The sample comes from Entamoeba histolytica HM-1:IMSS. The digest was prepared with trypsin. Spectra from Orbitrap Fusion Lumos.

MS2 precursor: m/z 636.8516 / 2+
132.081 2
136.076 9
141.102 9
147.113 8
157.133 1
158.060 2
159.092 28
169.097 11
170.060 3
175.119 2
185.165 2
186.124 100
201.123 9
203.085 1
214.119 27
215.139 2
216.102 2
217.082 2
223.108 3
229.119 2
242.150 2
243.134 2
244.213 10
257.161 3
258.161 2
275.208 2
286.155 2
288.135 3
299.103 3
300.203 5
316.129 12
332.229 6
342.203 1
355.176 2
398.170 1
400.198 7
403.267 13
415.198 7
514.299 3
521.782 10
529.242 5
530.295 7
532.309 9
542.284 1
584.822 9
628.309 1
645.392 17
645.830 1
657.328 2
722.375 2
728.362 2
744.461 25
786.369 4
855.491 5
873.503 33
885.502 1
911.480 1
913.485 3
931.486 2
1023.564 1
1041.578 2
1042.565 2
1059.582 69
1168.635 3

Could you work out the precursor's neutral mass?
1271.689 Da, which is the difference m/z − 1.00728 multiplied by 2.

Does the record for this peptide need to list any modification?
No, none to report.

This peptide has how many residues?
It contains 11 residues.

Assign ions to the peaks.
* 147.113 = y1+
* 159.092 = imm W
* 186.124 = a2+
* 201.123 = int(EV-CO)
* 214.119 = b2+
* 215.139 = int(IE-CO)
* 229.119 = int(EV)
* 243.134 = int(IE)
* 257.161 = int(AGK)
* 258.161 = int(VW-CO)
* 275.208 = y2+
* 286.155 = int(VW)
* 288.135 = int(WE-CO)
* 316.129 = int(WE)
* 332.229 = y3+
* 342.203 = int(EVI)
* 400.198 = b3+
* 403.267 = y4+
* 415.198 = int(VWE)
* 514.299 = y5-H2O+
* 521.782 = y9-NH3++
* 529.242 = b4+
* 530.295 = y9++
* 532.309 = y5+
* 628.309 = b5+
* 645.392 = y6+
* 744.461 = y7+
* 855.491 = y8-H2O+
* 873.503 = y8+
* 1041.578 = y9-H2O+
* 1042.565 = y9-NH3+
* 1059.582 = y9+

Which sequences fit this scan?
NVWEVIEAGKK 0.99

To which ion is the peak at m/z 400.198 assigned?
What appears at m/z 400.198 is b3+, namely the first 3 residues (NVW), charge 1+.

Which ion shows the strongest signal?
Peak m/z 186.124 -> a2+: the first 2 residues (NV), charge 1+, minus CO.